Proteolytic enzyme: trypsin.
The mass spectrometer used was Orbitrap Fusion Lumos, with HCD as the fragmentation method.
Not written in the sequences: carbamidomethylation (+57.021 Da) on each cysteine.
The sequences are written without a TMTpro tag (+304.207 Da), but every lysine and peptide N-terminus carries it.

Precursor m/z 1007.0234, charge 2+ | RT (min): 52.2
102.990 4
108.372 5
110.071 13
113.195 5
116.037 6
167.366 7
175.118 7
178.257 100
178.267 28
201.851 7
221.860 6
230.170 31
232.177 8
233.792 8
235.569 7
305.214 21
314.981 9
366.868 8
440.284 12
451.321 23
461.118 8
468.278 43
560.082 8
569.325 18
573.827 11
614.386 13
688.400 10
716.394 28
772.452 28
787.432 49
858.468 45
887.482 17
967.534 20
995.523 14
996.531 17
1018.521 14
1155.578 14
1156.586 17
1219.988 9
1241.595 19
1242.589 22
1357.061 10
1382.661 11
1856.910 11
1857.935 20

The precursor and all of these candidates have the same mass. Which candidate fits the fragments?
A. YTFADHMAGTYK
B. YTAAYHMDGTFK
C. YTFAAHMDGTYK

Choice C, YTFAAHMDGTYK.

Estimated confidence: high
Labelled peaks:
787.432: b4
858.468: b5
468.278: b1
716.394: b3
772.452: y4
451.321: y1
1242.589: b8 iso1
305.214: intact tag
967.534: a6
1241.595: b8
569.325: b2
887.482: y5
1156.586: y7 iso1
996.531: b6 iso1
995.523: b6
1155.578: y7
1018.521: y6
614.386: y2
110.071: immonium H
440.284: a1
688.400: a3